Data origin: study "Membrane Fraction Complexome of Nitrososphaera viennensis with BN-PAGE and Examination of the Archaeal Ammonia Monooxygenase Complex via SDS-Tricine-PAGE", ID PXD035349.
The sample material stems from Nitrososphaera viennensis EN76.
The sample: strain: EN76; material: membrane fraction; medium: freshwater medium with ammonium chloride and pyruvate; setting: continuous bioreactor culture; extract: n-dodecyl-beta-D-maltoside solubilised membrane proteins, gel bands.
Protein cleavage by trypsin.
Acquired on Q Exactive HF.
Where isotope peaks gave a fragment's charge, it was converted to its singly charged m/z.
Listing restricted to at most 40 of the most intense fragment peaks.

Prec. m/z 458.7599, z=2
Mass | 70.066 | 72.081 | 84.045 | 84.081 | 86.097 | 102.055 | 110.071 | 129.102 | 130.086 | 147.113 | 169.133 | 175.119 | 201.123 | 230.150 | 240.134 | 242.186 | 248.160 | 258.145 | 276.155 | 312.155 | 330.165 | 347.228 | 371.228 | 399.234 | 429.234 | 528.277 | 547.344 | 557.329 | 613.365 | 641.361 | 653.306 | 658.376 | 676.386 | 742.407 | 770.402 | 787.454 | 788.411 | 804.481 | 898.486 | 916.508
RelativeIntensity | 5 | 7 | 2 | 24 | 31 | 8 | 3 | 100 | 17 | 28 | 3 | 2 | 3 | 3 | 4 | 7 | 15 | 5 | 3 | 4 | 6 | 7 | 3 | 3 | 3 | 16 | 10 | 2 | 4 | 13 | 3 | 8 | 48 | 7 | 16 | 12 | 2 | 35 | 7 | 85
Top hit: RLEELEK
Certainty: 95%
Mods: none
Formula: C39H69N11O14
Theoretical neutral mass: 915.5025 Da
Explained intensity: 65%
Backbone bonds with an ion: 4 of 6
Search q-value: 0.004
Neutral mass: 915.505 Da
Identified fragments:
- 84.045: immonium E-H2O
- 84.081: immonium K-NH3
- 86.097: immonium L/I
- 102.055: immonium E
- 129.102: y1-H2O
- 130.086: y1-NH3
- 147.113: y1
- 258.145: y2-H2O
- 276.155: y2
- 371.228: y3-H2O
- 399.234: b3
- 528.277: b4
- 613.365: a5
- 641.361: b5
- 742.407: a6
- 770.402: b6
- 916.508: prec